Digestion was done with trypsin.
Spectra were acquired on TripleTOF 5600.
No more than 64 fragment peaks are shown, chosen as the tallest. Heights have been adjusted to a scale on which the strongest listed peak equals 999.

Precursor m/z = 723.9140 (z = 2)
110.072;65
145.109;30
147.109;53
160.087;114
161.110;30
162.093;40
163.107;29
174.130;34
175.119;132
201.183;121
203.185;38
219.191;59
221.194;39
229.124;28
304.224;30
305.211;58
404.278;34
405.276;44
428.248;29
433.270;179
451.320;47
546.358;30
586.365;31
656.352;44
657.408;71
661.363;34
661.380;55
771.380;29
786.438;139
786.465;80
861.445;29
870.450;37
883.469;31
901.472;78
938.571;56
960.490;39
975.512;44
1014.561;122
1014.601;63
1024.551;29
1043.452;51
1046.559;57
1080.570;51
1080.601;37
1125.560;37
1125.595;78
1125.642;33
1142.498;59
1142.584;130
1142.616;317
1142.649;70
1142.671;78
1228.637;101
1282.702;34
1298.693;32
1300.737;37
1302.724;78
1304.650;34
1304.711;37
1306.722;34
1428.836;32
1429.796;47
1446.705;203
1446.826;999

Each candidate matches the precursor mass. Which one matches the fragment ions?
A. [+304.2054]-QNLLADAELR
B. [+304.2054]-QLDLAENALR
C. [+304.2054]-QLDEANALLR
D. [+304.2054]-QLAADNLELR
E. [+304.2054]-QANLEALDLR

Answer: C, [+304.2054]-QLDEANALLR. Count the b and y ions that match: 3 for A, 7 for B, 12 for C, 5 for D and 3 for E.

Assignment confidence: very high
Fragment assignments: prec+ = 1446.83; b1+ = 433.27; y7+ = 786.44; y1+ = 175.12; b8-NH3+ = 1142.58; y9+ = 1014.56; y8+ = 901.47; y6+ = 657.41; intact tag = 305.21; b7+ = 1046.56; b3+ = 661.38; a1+ = 405.28; b6+ = 975.51; y8-H2O+ = 883.47; y5+ = 586.37; b2+ = 546.36; b5+ = 861.45